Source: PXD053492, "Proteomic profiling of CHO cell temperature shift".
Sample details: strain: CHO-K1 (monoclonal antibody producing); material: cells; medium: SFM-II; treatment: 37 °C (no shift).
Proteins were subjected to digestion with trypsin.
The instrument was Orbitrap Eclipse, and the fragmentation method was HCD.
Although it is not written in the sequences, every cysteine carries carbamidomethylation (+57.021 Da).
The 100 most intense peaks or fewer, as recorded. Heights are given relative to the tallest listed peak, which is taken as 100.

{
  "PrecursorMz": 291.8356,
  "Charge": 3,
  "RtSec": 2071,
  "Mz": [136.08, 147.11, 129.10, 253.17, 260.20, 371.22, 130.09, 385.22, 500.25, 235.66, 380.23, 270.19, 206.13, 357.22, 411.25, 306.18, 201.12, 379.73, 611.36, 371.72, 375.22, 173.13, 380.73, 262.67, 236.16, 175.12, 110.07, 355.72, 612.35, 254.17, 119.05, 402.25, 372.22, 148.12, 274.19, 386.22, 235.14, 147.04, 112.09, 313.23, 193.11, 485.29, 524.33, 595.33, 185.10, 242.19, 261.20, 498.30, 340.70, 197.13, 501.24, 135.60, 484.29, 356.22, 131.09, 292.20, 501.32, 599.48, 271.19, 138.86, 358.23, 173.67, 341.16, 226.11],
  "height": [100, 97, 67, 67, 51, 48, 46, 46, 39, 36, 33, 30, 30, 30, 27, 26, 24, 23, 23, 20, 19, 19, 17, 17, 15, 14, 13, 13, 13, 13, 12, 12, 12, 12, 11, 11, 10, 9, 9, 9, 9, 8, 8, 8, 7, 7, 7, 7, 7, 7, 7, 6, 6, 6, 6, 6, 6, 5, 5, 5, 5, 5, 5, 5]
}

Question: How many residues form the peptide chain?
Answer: Its length is 7 residues.

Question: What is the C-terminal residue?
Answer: R (arginine).

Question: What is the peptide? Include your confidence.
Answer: YVSLHVR, probability 0.99

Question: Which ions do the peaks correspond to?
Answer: 110.07 (immonium H), 112.09 (immonium R-NH3), 136.08 (immonium Y), 175.12 (y1), 206.13 (y3^2), 235.14 (a2), 262.67 (y4^2), 274.19 (y2), 306.18 (y5^2), 355.72 (y6^2), 411.25 (y3), 524.33 (y4), 611.36 (y5)